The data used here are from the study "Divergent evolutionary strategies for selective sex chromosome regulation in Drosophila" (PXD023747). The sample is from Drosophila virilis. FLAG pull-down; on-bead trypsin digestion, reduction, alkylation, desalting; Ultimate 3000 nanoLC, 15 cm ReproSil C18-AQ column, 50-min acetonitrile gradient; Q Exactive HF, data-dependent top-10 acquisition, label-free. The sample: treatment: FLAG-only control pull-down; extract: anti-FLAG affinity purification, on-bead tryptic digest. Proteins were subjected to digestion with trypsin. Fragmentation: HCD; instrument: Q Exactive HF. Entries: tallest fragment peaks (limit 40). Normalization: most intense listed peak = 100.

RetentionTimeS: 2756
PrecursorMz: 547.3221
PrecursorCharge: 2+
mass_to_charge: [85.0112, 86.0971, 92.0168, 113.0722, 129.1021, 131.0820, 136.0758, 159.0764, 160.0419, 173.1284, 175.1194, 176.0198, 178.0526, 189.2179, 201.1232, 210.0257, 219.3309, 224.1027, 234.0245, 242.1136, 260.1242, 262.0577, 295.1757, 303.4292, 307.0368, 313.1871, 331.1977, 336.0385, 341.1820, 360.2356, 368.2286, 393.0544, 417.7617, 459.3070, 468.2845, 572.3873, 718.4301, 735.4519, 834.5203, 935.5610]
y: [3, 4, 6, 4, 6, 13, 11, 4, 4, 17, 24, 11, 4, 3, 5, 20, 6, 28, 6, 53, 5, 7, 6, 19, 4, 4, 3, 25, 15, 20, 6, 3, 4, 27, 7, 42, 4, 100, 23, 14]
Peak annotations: 175.1194 = y1 +R | 360.2356 = y3 +GK | 459.3070 = y4 +V | 572.3873 = y5 +L | 735.4519 = y6 +Y | 368.2286 = y6^2+ | 834.5203 = y7 +V | 417.7617 = y7^2+ | 935.5610 = y8 +T | 468.2845 = y8^2+ | 159.0764 = b2 +GT | 260.1242 = b3 +T | 718.4301 = y6-NH3 | 242.1136 = b3-H2O | 341.1820 = b4-H2O | 131.0820 = a2 | 173.1284 = int. TV-CO | 201.1232 = int. TV | 86.0971 = imm. L/I | 136.0758 = imm. Y
Shortlist:
1. GTTVYLVGKR - confident
Modified residues: none
Monoisotopic mass: 1092.6291 Da
Intensity explained: 70%
Bonds covered: 7 of 9
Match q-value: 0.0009
Taxon: Drosophila virilis
Residues the ladder does not order: G1-T2, G8-K9